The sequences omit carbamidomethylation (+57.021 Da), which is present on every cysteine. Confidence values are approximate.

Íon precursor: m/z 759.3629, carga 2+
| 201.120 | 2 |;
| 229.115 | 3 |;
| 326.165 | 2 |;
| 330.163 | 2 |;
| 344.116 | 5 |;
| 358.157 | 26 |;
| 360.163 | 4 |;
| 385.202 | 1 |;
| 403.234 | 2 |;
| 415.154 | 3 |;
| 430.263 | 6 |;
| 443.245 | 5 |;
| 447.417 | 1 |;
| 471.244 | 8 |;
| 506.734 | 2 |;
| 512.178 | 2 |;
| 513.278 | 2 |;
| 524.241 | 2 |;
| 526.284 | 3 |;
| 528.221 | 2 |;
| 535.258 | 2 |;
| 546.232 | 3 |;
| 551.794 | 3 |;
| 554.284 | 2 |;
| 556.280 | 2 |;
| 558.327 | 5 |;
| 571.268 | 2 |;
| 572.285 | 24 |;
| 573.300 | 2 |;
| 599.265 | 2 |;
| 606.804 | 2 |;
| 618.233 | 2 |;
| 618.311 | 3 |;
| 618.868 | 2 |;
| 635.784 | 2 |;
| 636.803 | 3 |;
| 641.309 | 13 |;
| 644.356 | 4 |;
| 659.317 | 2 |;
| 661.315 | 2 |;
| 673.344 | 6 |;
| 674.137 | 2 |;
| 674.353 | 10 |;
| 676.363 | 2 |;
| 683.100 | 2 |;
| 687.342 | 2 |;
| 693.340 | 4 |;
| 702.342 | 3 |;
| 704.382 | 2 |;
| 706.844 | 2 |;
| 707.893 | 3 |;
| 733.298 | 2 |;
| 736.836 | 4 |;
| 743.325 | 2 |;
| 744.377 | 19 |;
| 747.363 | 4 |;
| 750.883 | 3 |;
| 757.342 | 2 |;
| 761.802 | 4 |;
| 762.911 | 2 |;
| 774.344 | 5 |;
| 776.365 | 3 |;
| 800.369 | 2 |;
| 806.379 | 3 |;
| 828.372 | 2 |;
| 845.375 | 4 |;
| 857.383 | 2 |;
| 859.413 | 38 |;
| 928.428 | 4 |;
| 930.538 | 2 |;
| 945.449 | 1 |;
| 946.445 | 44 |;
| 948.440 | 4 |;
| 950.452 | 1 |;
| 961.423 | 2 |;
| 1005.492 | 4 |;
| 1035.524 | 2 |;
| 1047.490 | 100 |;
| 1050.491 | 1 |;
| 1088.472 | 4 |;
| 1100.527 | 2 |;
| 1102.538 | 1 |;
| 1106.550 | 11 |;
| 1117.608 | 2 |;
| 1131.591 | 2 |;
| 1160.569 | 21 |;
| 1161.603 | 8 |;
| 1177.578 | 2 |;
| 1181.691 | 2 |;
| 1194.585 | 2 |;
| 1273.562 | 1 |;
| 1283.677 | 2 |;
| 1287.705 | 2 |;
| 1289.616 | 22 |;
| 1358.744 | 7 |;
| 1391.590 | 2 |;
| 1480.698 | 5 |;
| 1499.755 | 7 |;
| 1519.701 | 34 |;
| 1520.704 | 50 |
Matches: {"DIEITSDAN(+0.98)GAPSVK": "99%"}
Precursor error: -9.5 ppm | Intensity explained: 57% | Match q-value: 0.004 | Protein's organism: Periconia digitata | Stretches of unproven order: D1-I2, G10-A11, P12-K15
Interpreted peaks: 430.263 y4 | 558.327 y6 | 673.344 y7 | 744.377 y8 | 859.413 y9 | 946.445 y10 | 1047.490 y11 | 524.241 y11++ | 1160.569 y12 | 1289.616 y13 | 229.115 b2 | 358.157 b3 | 471.244 b4 | 572.285 b5 | 659.317 b6 | 774.344 b7 | 845.375 b8 | 1088.472 b11 | 928.428 y10-H2O | 636.803 y13-NH3++ | 693.340 y14-NH3++ | 554.284 b5-H2O | 641.309 b6-H2O | 201.120 a2 | 330.163 a3 | 443.245 a4

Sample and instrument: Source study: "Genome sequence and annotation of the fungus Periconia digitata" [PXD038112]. The material is from Periconia digitata. For digestion, trypsin was used. What were the spectra measured on? timsTOF Pro.